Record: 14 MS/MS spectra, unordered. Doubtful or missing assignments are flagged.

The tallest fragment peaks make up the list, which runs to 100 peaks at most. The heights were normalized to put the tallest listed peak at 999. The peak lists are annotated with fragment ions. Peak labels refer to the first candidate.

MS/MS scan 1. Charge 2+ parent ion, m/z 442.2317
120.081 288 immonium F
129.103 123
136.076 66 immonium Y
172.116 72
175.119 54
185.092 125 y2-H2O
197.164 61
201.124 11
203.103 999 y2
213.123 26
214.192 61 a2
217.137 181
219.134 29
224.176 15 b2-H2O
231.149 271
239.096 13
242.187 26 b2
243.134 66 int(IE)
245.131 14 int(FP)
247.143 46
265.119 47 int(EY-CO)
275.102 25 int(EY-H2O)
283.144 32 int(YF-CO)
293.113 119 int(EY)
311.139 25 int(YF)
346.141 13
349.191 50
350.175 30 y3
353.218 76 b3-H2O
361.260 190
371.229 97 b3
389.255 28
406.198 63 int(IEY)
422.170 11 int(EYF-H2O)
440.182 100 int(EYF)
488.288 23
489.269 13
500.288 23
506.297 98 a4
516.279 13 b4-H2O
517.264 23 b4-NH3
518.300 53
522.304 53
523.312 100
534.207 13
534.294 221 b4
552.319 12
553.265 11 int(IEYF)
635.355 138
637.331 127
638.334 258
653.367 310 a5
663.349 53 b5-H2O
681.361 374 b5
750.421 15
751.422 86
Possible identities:
1. KIEYFPS (0.90)

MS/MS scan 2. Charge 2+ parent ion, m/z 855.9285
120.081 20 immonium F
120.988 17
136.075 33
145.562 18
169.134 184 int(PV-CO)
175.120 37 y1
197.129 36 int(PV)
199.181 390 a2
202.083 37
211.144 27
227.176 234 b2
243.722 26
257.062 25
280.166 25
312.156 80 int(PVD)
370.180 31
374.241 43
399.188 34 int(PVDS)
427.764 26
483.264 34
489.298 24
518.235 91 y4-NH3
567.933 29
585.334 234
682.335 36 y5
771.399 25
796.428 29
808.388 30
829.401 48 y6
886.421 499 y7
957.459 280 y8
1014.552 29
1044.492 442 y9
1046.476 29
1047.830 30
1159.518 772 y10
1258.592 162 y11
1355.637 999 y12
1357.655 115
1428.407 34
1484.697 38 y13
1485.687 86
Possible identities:
1. LLEPVDSAGFFW(diox)AAR (0.85)
2. other (0.15)

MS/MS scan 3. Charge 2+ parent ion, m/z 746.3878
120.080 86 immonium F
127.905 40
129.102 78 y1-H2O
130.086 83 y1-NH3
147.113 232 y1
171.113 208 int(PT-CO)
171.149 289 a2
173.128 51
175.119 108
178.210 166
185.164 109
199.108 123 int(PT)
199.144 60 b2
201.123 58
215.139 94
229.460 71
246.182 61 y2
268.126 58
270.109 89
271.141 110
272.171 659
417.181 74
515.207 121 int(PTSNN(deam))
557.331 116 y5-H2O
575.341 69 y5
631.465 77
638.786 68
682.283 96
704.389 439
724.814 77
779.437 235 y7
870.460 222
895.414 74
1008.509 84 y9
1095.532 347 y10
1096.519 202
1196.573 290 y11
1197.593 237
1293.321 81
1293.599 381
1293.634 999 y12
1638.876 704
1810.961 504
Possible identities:
1. VVPTSNN(deam)GFSEIVK (0.85)
2. VVPTSN(deam)NGFSEIVK (0.10)
Same sequence; the site is what is uncertain.

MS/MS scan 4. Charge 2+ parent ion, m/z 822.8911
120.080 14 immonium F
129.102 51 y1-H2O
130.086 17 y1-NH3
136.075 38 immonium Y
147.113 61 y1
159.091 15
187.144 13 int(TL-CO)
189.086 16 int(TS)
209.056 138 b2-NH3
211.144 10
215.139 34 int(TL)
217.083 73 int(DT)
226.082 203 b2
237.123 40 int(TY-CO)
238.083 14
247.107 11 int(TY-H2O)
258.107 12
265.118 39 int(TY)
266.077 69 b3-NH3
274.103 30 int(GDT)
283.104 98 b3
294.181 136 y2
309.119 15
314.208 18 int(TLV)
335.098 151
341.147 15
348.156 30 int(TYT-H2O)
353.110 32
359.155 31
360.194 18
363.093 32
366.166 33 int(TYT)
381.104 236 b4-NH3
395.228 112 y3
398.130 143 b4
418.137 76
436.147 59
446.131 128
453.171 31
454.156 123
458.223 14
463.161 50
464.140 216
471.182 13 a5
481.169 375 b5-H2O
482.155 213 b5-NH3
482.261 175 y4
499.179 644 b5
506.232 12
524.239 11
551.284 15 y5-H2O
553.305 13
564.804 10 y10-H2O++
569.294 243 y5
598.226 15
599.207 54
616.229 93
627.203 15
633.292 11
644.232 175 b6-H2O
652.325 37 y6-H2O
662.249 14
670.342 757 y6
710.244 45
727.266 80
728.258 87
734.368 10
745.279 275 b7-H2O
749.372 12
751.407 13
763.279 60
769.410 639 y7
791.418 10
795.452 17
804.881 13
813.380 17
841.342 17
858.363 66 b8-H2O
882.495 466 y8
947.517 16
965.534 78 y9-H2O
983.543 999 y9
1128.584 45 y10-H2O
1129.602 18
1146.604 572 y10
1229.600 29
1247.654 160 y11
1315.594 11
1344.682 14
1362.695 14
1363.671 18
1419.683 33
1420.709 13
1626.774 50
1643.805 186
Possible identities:
1. QD(-h2o)GDTYTLVTSSTFK (0.85)
2. other (0.15)

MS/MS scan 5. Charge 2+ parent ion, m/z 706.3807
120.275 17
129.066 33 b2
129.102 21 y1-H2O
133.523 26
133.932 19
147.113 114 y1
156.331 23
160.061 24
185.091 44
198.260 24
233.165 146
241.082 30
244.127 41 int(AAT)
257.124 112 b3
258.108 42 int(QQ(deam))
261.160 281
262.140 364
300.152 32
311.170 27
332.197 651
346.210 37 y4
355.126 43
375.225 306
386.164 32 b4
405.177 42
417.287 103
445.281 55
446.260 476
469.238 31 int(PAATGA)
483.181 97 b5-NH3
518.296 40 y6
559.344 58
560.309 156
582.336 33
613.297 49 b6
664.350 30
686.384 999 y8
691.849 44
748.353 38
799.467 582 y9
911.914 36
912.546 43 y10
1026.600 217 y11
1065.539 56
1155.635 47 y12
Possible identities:
1. GAQQ(deam)NIIPAATGAAK (0.85)
2. GAQ(deam)QNIIPAATGAAK (0.15)
Same sequence; the site is what is uncertain.

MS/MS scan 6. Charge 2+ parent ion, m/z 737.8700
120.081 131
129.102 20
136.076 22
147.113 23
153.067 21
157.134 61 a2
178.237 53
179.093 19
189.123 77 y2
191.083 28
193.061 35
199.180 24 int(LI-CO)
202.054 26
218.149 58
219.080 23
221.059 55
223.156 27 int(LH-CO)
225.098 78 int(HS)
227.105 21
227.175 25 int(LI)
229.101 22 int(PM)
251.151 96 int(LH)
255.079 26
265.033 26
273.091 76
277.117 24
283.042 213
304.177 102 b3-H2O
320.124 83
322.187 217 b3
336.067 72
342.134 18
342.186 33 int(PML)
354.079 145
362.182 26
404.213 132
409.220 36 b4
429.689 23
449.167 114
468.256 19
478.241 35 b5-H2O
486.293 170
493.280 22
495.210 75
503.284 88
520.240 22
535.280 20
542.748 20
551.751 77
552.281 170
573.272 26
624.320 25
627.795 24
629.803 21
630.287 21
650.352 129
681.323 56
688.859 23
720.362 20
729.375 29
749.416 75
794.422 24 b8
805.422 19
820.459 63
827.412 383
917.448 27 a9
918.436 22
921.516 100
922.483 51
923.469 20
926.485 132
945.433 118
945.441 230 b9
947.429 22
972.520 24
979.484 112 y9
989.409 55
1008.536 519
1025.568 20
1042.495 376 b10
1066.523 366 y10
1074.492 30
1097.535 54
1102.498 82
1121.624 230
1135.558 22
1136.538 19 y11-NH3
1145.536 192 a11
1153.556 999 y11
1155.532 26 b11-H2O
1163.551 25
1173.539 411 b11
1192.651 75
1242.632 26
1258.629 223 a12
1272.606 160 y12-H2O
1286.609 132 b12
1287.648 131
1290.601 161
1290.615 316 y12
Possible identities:
1. ALHSSGQLEPMLIG plus a sodium ion in place of a proton (+21.982 Da), site not determined (0.90)

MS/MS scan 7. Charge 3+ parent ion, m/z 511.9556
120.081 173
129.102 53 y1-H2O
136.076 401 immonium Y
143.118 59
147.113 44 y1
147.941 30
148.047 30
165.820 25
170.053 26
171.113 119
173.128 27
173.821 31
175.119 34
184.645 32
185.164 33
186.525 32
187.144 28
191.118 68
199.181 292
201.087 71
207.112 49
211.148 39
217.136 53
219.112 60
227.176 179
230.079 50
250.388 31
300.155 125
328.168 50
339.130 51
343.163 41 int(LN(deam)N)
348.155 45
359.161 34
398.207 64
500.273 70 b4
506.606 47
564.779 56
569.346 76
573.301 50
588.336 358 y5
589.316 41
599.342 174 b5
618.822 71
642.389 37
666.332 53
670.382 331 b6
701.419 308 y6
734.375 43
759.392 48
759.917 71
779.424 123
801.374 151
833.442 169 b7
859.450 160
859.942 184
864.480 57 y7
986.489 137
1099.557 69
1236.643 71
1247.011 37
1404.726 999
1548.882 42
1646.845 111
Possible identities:
1. KEELVAYLN(deam)NIVK (0.50)
2. KEELVAYLNN(deam)IVK (0.45)
Same sequence; the site is what is uncertain.

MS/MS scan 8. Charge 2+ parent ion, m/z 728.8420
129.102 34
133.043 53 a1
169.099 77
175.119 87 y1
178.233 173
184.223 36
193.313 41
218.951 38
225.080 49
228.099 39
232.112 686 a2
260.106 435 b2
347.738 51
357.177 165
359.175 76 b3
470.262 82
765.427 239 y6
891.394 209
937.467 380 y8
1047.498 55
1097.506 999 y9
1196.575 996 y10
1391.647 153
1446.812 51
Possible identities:
1. C(cam)VVC(cam)GDTQTFIR at M+1 (0.90)

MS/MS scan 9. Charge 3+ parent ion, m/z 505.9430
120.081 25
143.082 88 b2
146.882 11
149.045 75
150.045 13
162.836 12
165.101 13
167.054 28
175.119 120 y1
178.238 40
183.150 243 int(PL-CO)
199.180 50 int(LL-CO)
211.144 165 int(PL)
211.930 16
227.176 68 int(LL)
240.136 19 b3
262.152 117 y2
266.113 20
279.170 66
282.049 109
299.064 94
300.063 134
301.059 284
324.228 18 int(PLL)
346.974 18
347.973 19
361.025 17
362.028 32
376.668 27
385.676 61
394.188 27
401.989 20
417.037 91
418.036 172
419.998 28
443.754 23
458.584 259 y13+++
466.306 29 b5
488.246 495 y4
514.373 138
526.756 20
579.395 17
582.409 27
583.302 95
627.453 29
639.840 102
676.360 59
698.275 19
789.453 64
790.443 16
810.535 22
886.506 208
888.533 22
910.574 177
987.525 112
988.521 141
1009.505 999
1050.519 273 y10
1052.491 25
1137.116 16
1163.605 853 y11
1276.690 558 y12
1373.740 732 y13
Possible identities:
1. AAPLLAALVADPESR with a sodium ion in place of a proton (+21.982 Da); the site is not settled (0.90)

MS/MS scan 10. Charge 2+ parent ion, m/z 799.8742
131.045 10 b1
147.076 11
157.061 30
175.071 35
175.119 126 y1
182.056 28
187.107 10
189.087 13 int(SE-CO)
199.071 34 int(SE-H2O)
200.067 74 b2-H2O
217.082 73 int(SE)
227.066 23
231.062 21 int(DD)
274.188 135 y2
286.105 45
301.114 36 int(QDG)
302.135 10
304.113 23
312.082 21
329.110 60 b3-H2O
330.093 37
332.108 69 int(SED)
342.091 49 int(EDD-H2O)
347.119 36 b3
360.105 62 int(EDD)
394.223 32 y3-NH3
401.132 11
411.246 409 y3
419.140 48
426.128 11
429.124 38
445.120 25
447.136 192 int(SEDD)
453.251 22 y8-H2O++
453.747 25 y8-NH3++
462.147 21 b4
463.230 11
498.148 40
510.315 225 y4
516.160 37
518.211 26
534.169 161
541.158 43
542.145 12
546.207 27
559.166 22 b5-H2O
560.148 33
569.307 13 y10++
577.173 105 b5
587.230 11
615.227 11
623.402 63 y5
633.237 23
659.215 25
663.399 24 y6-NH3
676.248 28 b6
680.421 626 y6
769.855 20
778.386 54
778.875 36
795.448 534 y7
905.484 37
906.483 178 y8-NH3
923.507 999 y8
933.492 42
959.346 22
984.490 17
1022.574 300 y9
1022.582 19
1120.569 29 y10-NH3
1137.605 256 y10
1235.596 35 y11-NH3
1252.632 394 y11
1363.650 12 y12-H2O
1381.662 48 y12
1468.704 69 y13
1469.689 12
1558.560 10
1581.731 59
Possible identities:
1. (carb)-SSEDDVQDGLVHVR (0.85)
2. other (0.15)

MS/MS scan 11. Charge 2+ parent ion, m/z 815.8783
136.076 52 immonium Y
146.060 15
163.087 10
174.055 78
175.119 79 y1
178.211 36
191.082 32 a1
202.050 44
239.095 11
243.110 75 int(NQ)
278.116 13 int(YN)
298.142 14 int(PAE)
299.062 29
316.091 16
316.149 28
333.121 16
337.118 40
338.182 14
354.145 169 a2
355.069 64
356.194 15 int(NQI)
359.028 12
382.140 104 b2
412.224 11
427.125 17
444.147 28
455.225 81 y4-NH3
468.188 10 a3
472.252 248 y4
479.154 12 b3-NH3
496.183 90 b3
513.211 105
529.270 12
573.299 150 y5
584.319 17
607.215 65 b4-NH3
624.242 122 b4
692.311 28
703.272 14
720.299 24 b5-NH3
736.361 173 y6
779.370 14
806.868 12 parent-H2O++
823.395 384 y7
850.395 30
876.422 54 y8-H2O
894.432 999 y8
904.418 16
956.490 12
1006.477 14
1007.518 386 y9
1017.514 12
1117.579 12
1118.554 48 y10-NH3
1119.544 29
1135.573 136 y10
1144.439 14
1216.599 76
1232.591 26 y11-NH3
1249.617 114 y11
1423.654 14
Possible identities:
1. W(diox)YNQIASYTPAER (0.90)

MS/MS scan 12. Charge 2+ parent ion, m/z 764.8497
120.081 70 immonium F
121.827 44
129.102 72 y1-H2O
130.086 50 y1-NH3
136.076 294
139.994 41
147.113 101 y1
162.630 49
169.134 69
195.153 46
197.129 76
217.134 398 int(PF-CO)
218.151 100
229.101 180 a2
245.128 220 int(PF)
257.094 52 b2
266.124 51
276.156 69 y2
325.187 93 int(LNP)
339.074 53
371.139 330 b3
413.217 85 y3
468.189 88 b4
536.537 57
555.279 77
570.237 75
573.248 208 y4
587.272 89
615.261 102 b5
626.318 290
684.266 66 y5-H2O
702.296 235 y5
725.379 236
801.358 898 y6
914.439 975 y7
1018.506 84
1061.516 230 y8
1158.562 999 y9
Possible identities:
1. C(pyrocam)LNPFIVEC(cam)HEK (0.75)
2. other (0.25)

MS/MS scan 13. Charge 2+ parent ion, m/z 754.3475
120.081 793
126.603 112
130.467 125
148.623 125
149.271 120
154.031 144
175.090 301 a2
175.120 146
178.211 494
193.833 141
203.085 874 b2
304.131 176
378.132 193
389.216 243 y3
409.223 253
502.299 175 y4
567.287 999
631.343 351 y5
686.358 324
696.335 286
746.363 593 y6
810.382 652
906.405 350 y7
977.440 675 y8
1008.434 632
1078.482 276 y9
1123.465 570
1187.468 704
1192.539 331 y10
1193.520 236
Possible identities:
1. MAINTAC(cam)N(deam)ELNQK (0.99)

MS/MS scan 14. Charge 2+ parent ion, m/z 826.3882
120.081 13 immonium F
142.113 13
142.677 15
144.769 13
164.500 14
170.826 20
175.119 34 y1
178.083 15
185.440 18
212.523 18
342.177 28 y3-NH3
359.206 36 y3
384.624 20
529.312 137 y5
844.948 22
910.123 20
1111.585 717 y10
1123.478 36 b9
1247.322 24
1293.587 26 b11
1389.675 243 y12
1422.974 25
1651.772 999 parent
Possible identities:
1. FDYDPVRDDGLPSR (0.85)
2. other (0.15)

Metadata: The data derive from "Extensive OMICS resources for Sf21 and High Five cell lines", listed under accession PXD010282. Species in the dataset: Spodoptera frugiperda and Trichoplusia ni. Protease: trypsin. Fragments with a clear isotope pattern were recalculated as singly charged ions.